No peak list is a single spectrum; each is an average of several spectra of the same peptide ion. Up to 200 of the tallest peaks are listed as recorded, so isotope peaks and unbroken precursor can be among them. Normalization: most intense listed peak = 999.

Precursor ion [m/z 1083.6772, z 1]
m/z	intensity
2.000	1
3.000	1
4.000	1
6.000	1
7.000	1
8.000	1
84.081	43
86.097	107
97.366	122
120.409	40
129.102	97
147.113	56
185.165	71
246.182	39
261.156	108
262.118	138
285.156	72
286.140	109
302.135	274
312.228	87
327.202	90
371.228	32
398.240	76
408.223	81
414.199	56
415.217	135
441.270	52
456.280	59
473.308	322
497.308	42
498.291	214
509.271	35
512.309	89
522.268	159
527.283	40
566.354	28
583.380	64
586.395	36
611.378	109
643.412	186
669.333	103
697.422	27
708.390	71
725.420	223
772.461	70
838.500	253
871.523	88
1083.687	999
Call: VIVEGINLVK
Confidence: 99%
Not ruled out: none in contention
Modifications: none; Theoretical neutral mass: 1082.6699 Da; Share of listed intensity explained: 71%; Protein: Large ribosomal subunit protein uL24 (rplX, P60624); Location: 34-43; Stretches of unproven order: V1-I2
Peak annotations: 147.113 y1 | 246.182 y2 | 473.308 y4 | 586.395 y5 | 643.412 y6 | 772.461 y7 | 871.523 y8 | 312.228 b3 | 441.270 b4 | 498.291 b5 | 611.378 b6 | 725.420 b7 | 838.500 b8 | 129.102 y1-H2O | 708.390 b7-NH3 | 185.165 a2 | 583.380 a6 | 697.422 a7 | 1083.687 parent | 285.156 GIN internal | 286.140 VEG internal | 327.202 NLV internal | 398.240 GINL internal | 414.199 EGIN internal | 84.081 immonium K-NH3 | 86.097 immonium L/I

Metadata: Species of origin: Escherichia coli. Peptides were fragmented with HCD.